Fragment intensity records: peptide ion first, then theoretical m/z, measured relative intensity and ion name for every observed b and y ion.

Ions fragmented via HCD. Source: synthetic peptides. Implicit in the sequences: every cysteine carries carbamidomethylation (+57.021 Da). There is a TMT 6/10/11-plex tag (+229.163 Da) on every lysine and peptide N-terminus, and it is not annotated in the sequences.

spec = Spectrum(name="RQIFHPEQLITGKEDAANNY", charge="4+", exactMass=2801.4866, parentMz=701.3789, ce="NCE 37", peaks=[(182.081, 18, "y1"), (257.669, 1, "b2++"), (296.124, 9, "y2"), (379.884, 8, "b7+++"), (386.271, 4, "b1"), (387.745, 3, "b4++"), (422.570, 34, "b8+++"), (456.274, 58, "b5++"), (460.265, 11, "b9+++"), (504.801, 8, "b6++"), (531.642, 2, "b11+++"), (569.322, 53, "b7++"), (627.414, 2, "b3"), (633.351, 100, "b8++"), (669.735, 7, "b13+++"), (689.893, 66, "b9++"), (712.749, 5, "b14+++"), (746.435, 23, "b10++"), (751.091, 28, "b15+++"), (774.482, 11, "b4"), (774.771, 10, "b16+++"), (796.959, 4, "b11++"), (798.450, 11, "b17+++"), (825.470, 2, "b12++"), (833.436, 3, "y13++"), (836.464, 10, "b18+++"), (874.478, 9, "b19+++"), (911.541, 46, "b5"), (1137.637, 2, "b7")])

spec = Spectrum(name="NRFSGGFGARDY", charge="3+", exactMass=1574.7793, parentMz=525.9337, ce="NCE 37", peaks=[(182.081, 21, "y1"), (250.661, 38, "b2++"), (297.108, 16, "y2"), (324.195, 5, "b3++"), (344.213, 15, "b1"), (364.672, 6, "y6++"), (367.711, 6, "b4++"), (396.222, 7, "b5++"), (424.732, 15, "b6++"), (453.209, 7, "y3"), (498.267, 24, "b7++"), (524.246, 11, "y4"), (526.777, 100, "b8++"), (562.296, 70, "b9++"), (581.268, 90, "y5"), (616.794, 7, "y11++"), (728.336, 30, "y6"), (785.358, 40, "y7"), (842.379, 72, "y8"), (848.458, 8, "b6"), (929.411, 58, "y9"), (1052.547, 11, "b8"), (1076.480, 28, "y10")])

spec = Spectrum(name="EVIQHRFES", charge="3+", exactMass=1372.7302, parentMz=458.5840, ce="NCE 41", peaks=[(106.050, 4, "y1"), (338.164, 1, "y5++"), (359.213, 100, "b1"), (458.281, 69, "b2"), (496.796, 2, "b6++"), (538.262, 8, "y4"), (571.365, 14, "b3"), (675.321, 12, "y5"), (699.424, 5, "b4"), (803.379, 4, "y6"), (836.483, 1, "b5")])

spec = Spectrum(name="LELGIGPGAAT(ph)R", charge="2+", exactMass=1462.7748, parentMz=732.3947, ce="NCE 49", peaks=[(175.119, 53, "y1"), (343.254, 84, "b1"), (472.297, 97, "b2"), (585.381, 34, "b3"), (642.402, 100, "b4"), (755.486, 19, "b5"), (812.508, 32, "b6"), (966.582, 4, "b8")])

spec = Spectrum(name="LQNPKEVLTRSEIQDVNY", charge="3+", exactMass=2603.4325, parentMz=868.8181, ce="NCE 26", peaks=[(182.081, 33, "y1"), (296.124, 100, "y2"), (343.254, 33, "b1"), (520.337, 33, "b5++"), (584.858, 50, "b6++"), (585.356, 33, "b3"), (634.392, 33, "b7++"), (690.934, 33, "b8++"), (927.546, 33, "b12++"), (984.088, 33, "b13++"), (1010.549, 17, "y15++"), (1048.117, 33, "b14++"), (1105.631, 67, "b15++"), (1155.165, 83, "b16++"), (1212.187, 17, "b17++")])

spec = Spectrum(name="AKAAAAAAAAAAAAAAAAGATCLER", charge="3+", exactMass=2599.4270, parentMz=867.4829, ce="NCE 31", peaks=[(175.119, 11, "y1"), (471.810, 3, "b6++"), (507.329, 13, "b7++"), (542.848, 24, "b8++"), (577.276, 3, "y4"), (578.366, 46, "b9++"), (613.885, 67, "b10++"), (649.403, 100, "b11++"), (678.324, 3, "y5"), (684.922, 87, "b12++"), (720.440, 71, "b13++"), (749.361, 7, "y6"), (755.959, 43, "b14++"), (791.477, 28, "b15++"), (806.383, 32, "y7"), (826.996, 15, "b16++"), (862.515, 15, "b17++"), (877.420, 27, "y8"), (948.457, 30, "y9"), (1019.494, 39, "y10"), (1090.531, 31, "y11"), (1161.568, 28, "y12"), (1232.605, 23, "y13"), (1303.642, 13, "y14"), (1374.679, 6, "y15")])